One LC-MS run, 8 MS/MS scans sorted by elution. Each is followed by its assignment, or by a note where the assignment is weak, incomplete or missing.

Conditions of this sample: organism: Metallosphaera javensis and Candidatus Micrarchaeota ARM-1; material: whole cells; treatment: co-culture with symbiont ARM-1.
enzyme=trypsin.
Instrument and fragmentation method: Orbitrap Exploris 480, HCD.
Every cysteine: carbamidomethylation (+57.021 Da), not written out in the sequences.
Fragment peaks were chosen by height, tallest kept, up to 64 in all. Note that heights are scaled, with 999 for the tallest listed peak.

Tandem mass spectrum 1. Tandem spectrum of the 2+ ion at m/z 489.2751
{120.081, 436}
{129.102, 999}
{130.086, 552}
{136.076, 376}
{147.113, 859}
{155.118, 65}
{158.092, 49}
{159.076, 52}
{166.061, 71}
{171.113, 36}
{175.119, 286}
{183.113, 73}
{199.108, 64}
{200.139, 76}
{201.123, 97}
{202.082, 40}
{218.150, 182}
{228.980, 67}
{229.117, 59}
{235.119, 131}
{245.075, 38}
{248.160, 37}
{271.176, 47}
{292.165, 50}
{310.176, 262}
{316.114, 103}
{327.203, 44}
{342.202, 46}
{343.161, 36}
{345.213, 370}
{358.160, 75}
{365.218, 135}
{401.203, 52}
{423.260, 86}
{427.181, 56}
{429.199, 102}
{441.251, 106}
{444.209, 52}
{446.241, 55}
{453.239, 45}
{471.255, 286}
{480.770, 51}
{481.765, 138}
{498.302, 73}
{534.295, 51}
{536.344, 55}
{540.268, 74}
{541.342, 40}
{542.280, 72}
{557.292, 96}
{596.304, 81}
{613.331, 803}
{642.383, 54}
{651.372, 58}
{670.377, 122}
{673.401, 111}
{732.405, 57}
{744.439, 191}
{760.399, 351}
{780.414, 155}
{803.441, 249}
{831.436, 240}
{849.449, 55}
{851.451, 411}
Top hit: no peptide assigned

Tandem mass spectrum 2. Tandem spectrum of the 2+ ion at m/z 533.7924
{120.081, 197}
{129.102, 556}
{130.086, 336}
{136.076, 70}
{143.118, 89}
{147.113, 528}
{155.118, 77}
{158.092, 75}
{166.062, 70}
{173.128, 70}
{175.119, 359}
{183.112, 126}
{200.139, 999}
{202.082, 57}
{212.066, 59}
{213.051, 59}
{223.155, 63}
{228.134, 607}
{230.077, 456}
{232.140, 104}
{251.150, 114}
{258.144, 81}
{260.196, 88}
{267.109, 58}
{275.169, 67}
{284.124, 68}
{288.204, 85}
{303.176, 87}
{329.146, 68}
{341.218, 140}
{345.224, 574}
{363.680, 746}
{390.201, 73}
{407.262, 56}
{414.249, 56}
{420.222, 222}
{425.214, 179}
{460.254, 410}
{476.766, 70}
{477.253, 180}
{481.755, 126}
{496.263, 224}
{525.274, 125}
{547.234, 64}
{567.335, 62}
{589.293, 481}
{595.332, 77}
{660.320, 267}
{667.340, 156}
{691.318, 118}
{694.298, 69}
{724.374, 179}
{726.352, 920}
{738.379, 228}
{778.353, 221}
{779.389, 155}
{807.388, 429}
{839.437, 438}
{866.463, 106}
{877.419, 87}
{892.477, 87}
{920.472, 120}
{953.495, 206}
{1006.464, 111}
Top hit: ISSK(+14.02)DDFLK (confidence 40%); alternatively ISSKD(+14.02)DFLK (confidence 25%); alternatively ISSKDD(+14.02)FLK (confidence 25%)
Ions assigned, taking the likeliest candidate:
{120.081, 197} "imm F"
{129.102, 556} "y1-H2O"
{130.086, 336} "y1-NH3"
{136.076, 70} "?"
{143.118, 89} "?"
{147.113, 528} "y1"
{155.118, 77} "?"
{158.092, 75} "?"
{166.062, 70} "?"
{173.128, 70} "a2"
{175.119, 359} "?"
{183.112, 126} "b2-H2O"
{200.139, 999} "?"
{202.082, 57} "?"
{212.066, 59} "?"
{213.051, 59} "?"
{223.155, 63} "?"
{228.134, 607} "?"
{230.077, 456} "?"
{232.140, 104} "?"
{251.150, 114} "?"
{258.144, 81} "?"
{260.196, 88} "y2"
{267.109, 58} "?"
{275.169, 67} "?"
{284.124, 68} "?"
{288.204, 85} "?"
{303.176, 87} "?"
{329.146, 68} "?"
{341.218, 140} "?"
{345.224, 574} "?"
{363.680, 746} "?"
{390.201, 73} "?"
{407.262, 56} "y3"
{414.249, 56} "?"
{420.222, 222} "?"
{425.214, 179} "?"
{460.254, 410} "?"
{476.766, 70} "?"
{477.253, 180} "y8^2+"
{481.755, 126} "?"
{496.263, 224} "?"
{525.274, 125} "p-NH3^2+"
{547.234, 64} "?"
{567.335, 62} "?"
{589.293, 481} "?"
{595.332, 77} "?"
{660.320, 267} "b6"
{667.340, 156} "?"
{691.318, 118} "?"
{694.298, 69} "?"
{724.374, 179} "?"
{726.352, 920} "?"
{738.379, 228} "?"
{778.353, 221} "?"
{779.389, 155} "a7"
{807.388, 429} "b7"
{839.437, 438} "?"
{866.463, 106} "y7"
{877.419, 87} "?"
{892.477, 87} "a8"
{920.472, 120} "b8"
{953.495, 206} "y8"
{1006.464, 111} "?"

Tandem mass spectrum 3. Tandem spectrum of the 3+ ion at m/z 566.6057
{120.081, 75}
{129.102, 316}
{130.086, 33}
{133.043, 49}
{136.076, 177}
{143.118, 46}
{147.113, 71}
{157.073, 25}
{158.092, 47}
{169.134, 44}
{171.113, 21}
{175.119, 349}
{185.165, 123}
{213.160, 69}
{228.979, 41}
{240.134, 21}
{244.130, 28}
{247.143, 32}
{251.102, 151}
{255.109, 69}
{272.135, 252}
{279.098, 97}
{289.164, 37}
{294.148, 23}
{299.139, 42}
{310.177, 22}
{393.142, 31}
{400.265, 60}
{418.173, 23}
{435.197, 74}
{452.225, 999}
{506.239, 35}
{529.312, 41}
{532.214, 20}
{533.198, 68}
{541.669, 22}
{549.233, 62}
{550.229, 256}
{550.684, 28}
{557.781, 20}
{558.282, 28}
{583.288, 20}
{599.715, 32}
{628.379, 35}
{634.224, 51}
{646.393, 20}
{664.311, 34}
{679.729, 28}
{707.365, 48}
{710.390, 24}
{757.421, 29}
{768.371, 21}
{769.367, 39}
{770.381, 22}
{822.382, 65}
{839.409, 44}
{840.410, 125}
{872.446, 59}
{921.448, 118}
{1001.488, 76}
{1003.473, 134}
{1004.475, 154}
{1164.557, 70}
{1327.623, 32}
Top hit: VN(+0.98)GVYYEDEVEPRK (confidence 90%)
Chemical formula: C75H112N18O27
Calculated mass: 1696.7944 Da
Cleavages seen: 9 of 13
Ions assigned:
{120.081, 75} "?"
{129.102, 316} "y1-H2O"
{130.086, 33} "y1-NH3"
{133.043, 49} "?"
{136.076, 177} "imm Y"
{143.118, 46} "?"
{147.113, 71} "y1"
{157.073, 25} "?"
{158.092, 47} "?"
{169.134, 44} "?"
{171.113, 21} "?"
{175.119, 349} "?"
{185.165, 123} "?"
{213.160, 69} "?"
{228.979, 41} "?"
{240.134, 21} "?"
{244.130, 28} "a3"
{247.143, 32} "?"
{251.102, 151} "?"
{255.109, 69} "?"
{272.135, 252} "?"
{279.098, 97} "?"
{289.164, 37} "?"
{294.148, 23} "?"
{299.139, 42} "?"
{310.177, 22} "?"
{393.142, 31} "?"
{400.265, 60} "y3"
{418.173, 23} "?"
{435.197, 74} "?"
{452.225, 999} "?"
{506.239, 35} "?"
{529.312, 41} "y4"
{532.214, 20} "?"
{533.198, 68} "?"
{541.669, 22} "?"
{549.233, 62} "?"
{550.229, 256} "?"
{550.684, 28} "?"
{557.781, 20} "?"
{558.282, 28} "?"
{583.288, 20} "?"
{599.715, 32} "?"
{628.379, 35} "y5"
{634.224, 51} "?"
{646.393, 20} "?"
{664.311, 34} "y10^2+"
{679.729, 28} "?"
{707.365, 48} "?"
{710.390, 24} "?"
{757.421, 29} "y6"
{768.371, 21} "?"
{769.367, 39} "?"
{770.381, 22} "?"
{822.382, 65} "?"
{839.409, 44} "?"
{840.410, 125} "?"
{872.446, 59} "y7"
{921.448, 118} "?"
{1001.488, 76} "y8"
{1003.473, 134} "?"
{1004.475, 154} "?"
{1164.557, 70} "y9"
{1327.623, 32} "y10"

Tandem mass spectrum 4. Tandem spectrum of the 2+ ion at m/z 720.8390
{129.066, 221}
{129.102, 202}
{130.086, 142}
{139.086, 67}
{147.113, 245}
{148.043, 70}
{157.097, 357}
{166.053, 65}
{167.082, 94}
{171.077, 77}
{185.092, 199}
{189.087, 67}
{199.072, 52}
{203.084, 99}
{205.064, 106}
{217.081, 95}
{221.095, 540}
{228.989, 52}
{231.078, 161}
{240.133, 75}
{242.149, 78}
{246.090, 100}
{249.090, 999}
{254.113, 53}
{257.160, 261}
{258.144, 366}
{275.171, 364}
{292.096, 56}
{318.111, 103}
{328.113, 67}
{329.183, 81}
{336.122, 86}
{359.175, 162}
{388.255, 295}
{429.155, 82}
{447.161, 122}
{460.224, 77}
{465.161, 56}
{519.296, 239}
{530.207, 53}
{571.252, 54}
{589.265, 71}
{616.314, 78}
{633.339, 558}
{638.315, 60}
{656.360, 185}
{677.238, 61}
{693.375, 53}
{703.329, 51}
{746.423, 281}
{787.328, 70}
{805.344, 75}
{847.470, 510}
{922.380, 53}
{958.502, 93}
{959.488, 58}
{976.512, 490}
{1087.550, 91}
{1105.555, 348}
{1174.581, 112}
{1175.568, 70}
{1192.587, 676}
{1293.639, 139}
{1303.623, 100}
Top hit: unassigned

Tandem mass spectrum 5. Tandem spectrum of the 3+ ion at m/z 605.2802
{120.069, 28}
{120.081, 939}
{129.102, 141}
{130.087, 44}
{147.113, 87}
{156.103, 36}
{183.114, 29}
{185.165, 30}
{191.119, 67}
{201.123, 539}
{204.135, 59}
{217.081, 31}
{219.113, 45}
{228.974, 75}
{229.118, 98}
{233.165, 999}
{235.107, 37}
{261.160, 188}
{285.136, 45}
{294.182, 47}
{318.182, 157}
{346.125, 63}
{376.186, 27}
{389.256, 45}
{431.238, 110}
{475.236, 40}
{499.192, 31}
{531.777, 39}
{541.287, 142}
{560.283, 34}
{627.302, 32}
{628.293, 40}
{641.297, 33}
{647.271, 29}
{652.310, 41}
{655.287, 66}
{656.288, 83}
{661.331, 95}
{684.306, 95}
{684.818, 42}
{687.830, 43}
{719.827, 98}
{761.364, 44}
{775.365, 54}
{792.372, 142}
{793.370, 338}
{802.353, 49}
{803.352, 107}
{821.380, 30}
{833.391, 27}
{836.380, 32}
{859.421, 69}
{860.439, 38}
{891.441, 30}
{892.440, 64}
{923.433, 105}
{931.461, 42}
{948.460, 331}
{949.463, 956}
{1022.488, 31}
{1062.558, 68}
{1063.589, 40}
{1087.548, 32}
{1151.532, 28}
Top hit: not identified

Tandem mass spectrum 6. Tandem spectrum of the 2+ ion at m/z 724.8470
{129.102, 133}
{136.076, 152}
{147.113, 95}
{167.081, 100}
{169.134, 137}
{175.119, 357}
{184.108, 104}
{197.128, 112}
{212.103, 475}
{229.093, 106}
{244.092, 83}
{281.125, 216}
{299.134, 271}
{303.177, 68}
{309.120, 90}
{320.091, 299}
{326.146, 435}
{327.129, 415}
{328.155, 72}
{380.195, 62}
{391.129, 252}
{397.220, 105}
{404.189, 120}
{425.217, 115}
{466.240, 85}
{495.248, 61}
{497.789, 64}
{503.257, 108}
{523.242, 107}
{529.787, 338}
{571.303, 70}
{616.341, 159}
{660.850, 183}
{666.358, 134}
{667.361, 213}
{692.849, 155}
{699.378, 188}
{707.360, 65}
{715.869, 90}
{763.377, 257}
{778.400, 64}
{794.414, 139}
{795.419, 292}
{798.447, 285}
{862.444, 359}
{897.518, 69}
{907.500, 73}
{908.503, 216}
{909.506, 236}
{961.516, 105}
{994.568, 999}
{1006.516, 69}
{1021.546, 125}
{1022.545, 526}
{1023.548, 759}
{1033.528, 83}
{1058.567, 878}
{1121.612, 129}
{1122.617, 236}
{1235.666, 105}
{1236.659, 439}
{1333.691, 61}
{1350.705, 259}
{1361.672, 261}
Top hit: SN(+0.98)GMPVVM(+15.99)LVNDR (confidence 98%)
Chemical formula: C59H101N17O21S2
Calculated mass: 1447.6799 Da
Cleavages seen: 8 of 12
Ions assigned:
{129.102, 133} "?"
{136.076, 152} "?"
{147.113, 95} "?"
{167.081, 100} "?"
{169.134, 137} "?"
{175.119, 357} "y1"
{184.108, 104} "?"
{197.128, 112} "?"
{212.103, 475} "?"
{229.093, 106} "?"
{244.092, 83} "?"
{281.125, 216} "?"
{299.134, 271} "?"
{303.177, 68} "?"
{309.120, 90} "?"
{320.091, 299} "?"
{326.146, 435} "?"
{327.129, 415} "?"
{328.155, 72} "?"
{380.195, 62} "?"
{391.129, 252} "b4"
{397.220, 105} "?"
{404.189, 120} "y3"
{425.217, 115} "?"
{466.240, 85} "?"
{495.248, 61} "?"
{497.789, 64} "y9-CH4SO^2+"
{503.257, 108} "y4"
{523.242, 107} "?"
{529.787, 338} "y9^2+"
{571.303, 70} "?"
{616.341, 159} "y5"
{660.850, 183} "?"
{666.358, 134} "?"
{667.361, 213} "?"
{692.849, 155} "p-CH4SO^2+"
{699.378, 188} "y6-CH4SO"
{707.360, 65} "?"
{715.869, 90} "?"
{763.377, 257} "y6"
{778.400, 64} "?"
{794.414, 139} "?"
{795.419, 292} "?"
{798.447, 285} "y7-CH4SO"
{862.444, 359} "y7"
{897.518, 69} "y8-CH4SO"
{907.500, 73} "?"
{908.503, 216} "?"
{909.506, 236} "?"
{961.516, 105} "y8"
{994.568, 999} "y9-CH4SO"
{1006.516, 69} "?"
{1021.546, 125} "?"
{1022.545, 526} "?"
{1023.548, 759} "?"
{1033.528, 83} "?"
{1058.567, 878} "y9"
{1121.612, 129} "?"
{1122.617, 236} "?"
{1235.666, 105} "?"
{1236.659, 439} "?"
{1333.691, 61} "?"
{1350.705, 259} "?"
{1361.672, 261} "?"

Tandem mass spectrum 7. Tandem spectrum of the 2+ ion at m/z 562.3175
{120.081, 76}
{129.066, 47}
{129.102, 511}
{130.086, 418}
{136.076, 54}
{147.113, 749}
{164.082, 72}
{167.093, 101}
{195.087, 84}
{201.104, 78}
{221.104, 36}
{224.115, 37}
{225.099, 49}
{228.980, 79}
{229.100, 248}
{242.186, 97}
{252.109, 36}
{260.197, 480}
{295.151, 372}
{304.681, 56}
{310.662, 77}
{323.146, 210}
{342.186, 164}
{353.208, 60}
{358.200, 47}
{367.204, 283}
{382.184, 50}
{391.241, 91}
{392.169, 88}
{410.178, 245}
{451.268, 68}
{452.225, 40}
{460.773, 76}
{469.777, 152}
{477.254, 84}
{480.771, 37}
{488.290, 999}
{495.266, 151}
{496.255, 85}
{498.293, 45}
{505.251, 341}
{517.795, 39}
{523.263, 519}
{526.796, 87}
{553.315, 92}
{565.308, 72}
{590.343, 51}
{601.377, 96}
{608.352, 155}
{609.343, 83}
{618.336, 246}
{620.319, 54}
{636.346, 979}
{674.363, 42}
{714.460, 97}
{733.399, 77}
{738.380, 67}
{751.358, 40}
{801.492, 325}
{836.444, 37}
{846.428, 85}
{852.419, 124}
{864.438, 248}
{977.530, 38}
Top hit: AGGHSLIPMLK (confidence 99%)
Chemical formula: C50H86N14O13S
Calculated mass: 1122.6219 Da
Cleavages seen: 10 of 10
Ions assigned:
{120.081, 76} "?"
{129.066, 47} "b2"
{129.102, 511} "y1-H2O"
{130.086, 418} "y1-NH3"
{136.076, 54} "?"
{147.113, 749} "y1"
{164.082, 72} "?"
{167.093, 101} "internal GH-CO"
{195.087, 84} "internal GH"
{201.104, 78} "internal PM-CO"
{221.104, 36} "?"
{224.115, 37} "?"
{225.099, 49} "internal HS"
{228.980, 79} "?"
{229.100, 248} "internal PM"
{242.186, 97} "y2-H2O"
{252.109, 36} "internal GGH"
{260.197, 480} "y2"
{295.151, 372} "a4"
{304.681, 56} "?"
{310.662, 77} "?"
{323.146, 210} "b4"
{342.186, 164} "internal IPM"
{353.208, 60} "?"
{358.200, 47} "b8-H2O^2+"
{367.204, 283} "b8^2+"
{382.184, 50} "a5"
{391.241, 91} "y3"
{392.169, 88} "b5-H2O"
{410.178, 245} "b5"
{451.268, 68} "internal HSLI"
{452.225, 40} "?"
{460.773, 76} "y8-H2O^2+"
{469.777, 152} "y8^2+"
{477.254, 84} "?"
{480.771, 37} "?"
{488.290, 999} "y4"
{495.266, 151} "a6"
{496.255, 85} "?"
{498.293, 45} "y9^2+"
{505.251, 341} "b6-H2O"
{517.795, 39} "y10-H2O^2+"
{523.263, 519} "b6"
{526.796, 87} "y10^2+"
{553.315, 92} "p-H2O^2+"
{565.308, 72} "?"
{590.343, 51} "?"
{601.377, 96} "y5"
{608.352, 155} "a7"
{609.343, 83} "?"
{618.336, 246} "b7-H2O"
{620.319, 54} "?"
{636.346, 979} "b7"
{674.363, 42} "?"
{714.460, 97} "y6"
{733.399, 77} "b8"
{738.380, 67} "?"
{751.358, 40} "?"
{801.492, 325} "y7"
{836.444, 37} "a9"
{846.428, 85} "b9-H2O"
{852.419, 124} "?"
{864.438, 248} "b9"
{977.530, 38} "b10"

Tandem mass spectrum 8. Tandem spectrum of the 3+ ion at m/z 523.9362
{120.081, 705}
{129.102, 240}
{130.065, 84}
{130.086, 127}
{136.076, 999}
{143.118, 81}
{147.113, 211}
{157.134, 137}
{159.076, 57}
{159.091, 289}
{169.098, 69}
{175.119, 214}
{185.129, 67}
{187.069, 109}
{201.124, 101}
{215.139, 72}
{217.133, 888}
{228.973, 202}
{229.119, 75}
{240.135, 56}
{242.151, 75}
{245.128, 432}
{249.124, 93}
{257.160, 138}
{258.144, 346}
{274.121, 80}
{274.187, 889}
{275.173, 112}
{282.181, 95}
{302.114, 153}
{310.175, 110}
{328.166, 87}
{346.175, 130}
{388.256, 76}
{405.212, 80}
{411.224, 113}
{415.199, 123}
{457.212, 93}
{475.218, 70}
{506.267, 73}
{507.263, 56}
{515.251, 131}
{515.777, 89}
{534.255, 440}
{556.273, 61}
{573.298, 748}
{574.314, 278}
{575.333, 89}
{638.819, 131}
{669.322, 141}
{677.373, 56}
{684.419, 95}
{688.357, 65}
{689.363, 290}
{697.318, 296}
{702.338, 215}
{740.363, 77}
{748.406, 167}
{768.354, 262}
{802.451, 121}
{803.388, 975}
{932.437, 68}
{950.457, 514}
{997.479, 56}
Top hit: unidentified